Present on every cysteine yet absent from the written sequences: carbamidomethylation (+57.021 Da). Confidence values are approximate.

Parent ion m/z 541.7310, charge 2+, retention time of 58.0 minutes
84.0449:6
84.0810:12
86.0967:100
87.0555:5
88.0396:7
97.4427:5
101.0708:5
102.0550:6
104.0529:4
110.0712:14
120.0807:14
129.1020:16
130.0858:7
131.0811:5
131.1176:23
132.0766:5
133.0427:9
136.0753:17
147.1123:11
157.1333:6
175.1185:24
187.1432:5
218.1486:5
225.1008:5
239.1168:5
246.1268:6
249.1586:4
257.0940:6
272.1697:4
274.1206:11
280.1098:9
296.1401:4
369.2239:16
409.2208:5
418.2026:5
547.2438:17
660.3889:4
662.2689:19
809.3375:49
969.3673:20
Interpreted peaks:
175.1185,y1
418.2026,y3
547.2438,y4
662.2689,y5
809.3375,y6
969.3673,y7
274.1206,b2
246.1268,a2
84.0449,Imm-E-H2O
86.0967,Imm-L/I
87.0555,Imm-N
88.0396,Imm-D
102.0550,Imm-E
120.0807,Imm-F
133.0427,Imm-C(cam)
ID: ICFDENER (confident, 99%)
Modified residues: only the fixed ones
Share of listed intensity explained: 60%
Bond coverage: 6 of 7
Protein's organism: Mus musculus
Measured neutral mass: 1081.447 Da
Order not fixed by the main ion series: N6-E7

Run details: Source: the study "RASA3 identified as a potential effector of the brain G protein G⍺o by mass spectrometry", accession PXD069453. Sample origin: Mus musculus. The sample: material: whole brain lysate immunoprecipitate; treatment: anti-Gαo IP, GDP; dose: 100 µM nucleotide; extract: gel plug in-gel tryptic digest. Protease: trypsin. Instrument = Q Exactive Plus; fragmentation = HCD.